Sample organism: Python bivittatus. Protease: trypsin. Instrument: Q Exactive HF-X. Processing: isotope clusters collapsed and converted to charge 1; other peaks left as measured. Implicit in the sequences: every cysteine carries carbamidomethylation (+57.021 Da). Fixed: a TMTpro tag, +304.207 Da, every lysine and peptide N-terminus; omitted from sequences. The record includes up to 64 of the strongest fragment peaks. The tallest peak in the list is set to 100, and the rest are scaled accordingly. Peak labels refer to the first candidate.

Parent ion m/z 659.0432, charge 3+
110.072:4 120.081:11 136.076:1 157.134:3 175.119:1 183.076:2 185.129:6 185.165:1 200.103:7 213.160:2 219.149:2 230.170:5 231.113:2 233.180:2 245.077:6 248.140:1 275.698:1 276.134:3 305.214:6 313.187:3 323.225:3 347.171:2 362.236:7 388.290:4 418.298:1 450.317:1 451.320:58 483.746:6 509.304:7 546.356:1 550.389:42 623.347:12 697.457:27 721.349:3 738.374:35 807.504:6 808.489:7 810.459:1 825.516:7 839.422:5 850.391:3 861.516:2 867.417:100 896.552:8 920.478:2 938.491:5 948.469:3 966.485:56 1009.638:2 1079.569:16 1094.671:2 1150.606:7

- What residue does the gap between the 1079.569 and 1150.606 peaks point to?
  The peaks are 71.037 apart, matching alanine (A) with residue mass 71.037.

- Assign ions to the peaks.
  immonium F at 120.08; int(LA-CO) at 157.13; int(LA) at 185.13; int(VL-CO) at 185.17; int(AQ) at 200.10; int(VL) at 213.16; int(DE) at 245.08; int(QF-CO) at 248.14; y2++ at 275.70; int(QF) at 276.13; tag ion at 305.21; int(LAQ) at 313.19; int(AQF) at 347.17; b1 at 362.24; y1 at 451.32; b2 at 509.30; y2 at 550.39; b3 at 623.35; y3 at 697.46; b4-NH3 at 721.35; b4 at 738.37; y4-H2O at 807.50; y4-NH3 at 808.49; y4 at 825.52; a5 at 839.42; b5-NH3 at 850.39; b5 at 867.42; y5 at 896.55; a6 at 938.49; b6-H2O at 948.47; b6 at 966.49; y6 at 1009.64; b7 at 1079.57; b8 at 1150.61

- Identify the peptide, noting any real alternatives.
  GFNDEVLAQFVK
Assignment confidence: 99%
Also possible: -

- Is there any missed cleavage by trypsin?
  No.

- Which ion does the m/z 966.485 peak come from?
  That's b6 at m/z 966.485, in other words the first 6 residues (GFNDEV), charge 1+.

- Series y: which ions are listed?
  y1, y2, y3, y4, y5 and y6.